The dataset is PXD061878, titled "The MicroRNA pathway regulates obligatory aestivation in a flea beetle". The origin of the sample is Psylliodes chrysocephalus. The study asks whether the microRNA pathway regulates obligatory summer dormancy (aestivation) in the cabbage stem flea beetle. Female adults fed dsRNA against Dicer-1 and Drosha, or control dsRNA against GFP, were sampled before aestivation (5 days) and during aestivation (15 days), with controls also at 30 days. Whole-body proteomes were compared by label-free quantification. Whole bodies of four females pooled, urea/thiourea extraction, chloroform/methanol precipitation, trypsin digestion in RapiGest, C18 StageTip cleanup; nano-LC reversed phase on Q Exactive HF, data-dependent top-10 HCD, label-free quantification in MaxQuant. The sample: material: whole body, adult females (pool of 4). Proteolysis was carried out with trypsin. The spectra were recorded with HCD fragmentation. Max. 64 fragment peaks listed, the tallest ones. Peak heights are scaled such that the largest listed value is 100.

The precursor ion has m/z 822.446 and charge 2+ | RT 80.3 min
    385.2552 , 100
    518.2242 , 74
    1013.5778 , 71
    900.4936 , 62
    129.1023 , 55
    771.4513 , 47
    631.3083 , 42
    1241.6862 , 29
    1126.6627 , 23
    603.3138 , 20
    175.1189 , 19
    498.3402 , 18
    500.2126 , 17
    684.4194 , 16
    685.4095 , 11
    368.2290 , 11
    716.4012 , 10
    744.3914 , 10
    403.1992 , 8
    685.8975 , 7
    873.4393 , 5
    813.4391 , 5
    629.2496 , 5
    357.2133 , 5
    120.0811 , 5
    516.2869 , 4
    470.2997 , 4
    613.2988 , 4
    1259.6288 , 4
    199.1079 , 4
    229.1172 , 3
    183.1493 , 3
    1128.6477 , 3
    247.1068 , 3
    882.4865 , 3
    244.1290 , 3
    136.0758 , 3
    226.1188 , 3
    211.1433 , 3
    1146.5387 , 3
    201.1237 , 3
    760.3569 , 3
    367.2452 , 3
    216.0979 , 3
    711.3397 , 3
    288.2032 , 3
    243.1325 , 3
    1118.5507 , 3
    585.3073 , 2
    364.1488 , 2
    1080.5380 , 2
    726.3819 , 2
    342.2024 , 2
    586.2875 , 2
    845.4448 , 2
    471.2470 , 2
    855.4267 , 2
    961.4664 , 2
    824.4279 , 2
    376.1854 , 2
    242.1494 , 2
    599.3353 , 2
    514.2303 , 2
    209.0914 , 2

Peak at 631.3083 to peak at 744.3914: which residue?
Gap 113.0831: leucine or isoleucine (L/I), residue mass 113.0841.

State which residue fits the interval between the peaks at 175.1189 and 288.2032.
The match is leucine or isoleucine (L/I): gap 113.0843, residue mass 113.0841.

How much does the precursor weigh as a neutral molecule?
1642.877 Da [(m/z − 1.00728) × 2].

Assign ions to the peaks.
175.1189	y1 +R
288.2032	y2 +I
385.2552	y3 +P
498.3402	y4 +I
684.4194	y5 +W
771.4513	y6 +S
900.4936	y7 +E
1013.5778	y8 +L
1126.6627	y9 +I
1241.6862	y10 +D
403.1992	b3 +(pyro)-QYK
518.2242	b4 +D
631.3083	b5 +I
744.3914	b6 +L
873.4393	b7 +E
1146.5387	b9 +SW
1259.6288	b10 +I
367.2452	y3-H2O
368.2290	y3-NH3
882.4865	y7-H2O
500.2126	b4-H2O
613.2988	b5-H2O
726.3819	b6-H2O
855.4267	b7-H2O
247.1068	a2
603.3138	a5
716.4012	a6
845.4448	a7
1118.5507	a9
813.4391	precursor-H2O^2+
183.1493	internal IP-CO
201.1237	internal DI-CO
211.1433	internal IP
229.1172	internal DI
243.1325	internal LE
244.1290	internal KD
342.2024	internal DIL
357.2133	internal KDI
470.2997	internal KDIL
471.2470	internal DILE
136.0758	immonium Y

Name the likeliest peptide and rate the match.
#1 (pyro)-QYKDILESWIPIR - 0.99

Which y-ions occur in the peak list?
y1, y2, y3, y4, y5, y6, y7, y8, y9 and y10.

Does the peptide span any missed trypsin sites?
The enzyme failed to cut after K3, giving a count of 1.

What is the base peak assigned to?
The peak at m/z 385.2552 is assigned to y3, which represents the last 3 residues (PIR), charge 1+.